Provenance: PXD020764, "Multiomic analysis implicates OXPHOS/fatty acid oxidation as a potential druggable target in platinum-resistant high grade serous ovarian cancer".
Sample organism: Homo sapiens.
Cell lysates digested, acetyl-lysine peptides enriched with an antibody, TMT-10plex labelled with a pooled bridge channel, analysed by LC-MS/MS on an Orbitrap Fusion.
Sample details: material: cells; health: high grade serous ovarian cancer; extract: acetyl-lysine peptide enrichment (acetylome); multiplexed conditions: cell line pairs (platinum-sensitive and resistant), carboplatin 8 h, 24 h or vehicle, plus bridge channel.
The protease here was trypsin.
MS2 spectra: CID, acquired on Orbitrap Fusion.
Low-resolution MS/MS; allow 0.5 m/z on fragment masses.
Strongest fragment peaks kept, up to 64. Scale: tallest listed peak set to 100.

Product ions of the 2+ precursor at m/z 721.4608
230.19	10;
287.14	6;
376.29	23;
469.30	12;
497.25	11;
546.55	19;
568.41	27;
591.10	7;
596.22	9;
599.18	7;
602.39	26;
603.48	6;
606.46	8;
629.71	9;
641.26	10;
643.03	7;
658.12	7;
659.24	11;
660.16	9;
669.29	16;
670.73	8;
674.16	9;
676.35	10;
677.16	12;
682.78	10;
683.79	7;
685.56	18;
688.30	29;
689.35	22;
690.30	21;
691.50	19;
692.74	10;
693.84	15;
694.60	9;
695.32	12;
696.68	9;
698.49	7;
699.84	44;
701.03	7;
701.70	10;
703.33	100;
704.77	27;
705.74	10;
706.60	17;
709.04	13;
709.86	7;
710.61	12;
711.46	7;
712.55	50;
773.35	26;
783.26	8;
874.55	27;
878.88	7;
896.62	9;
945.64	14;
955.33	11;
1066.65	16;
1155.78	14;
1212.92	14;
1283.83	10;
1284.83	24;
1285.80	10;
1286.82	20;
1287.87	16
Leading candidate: (tmt)-GPLATGGIK(ac)K(tmt) (high)
Modified residues: a TMT 6/10/11-plex tag on the N-terminus, acetylation on K9 and a TMT 6/10/11-plex tag on K10 | Chemical formula: C60[13C]8H118N14[15N]2O17 | Precursor mass error: +0.0 ppm | Share of listed intensity explained: 25% | Neutral mass: 1440.907 Da
Ions assigned: 287.14 is b1, 376.29 is y1, 469.30 is a3, 497.25 is b3, 546.55 is y2, 568.41 is b4, 669.29 is b5, 712.55 is p-H2O 2+, 874.55 is y6, 896.62 is b8, 945.64 is y7, 1066.65 is b9, 1155.78 is y9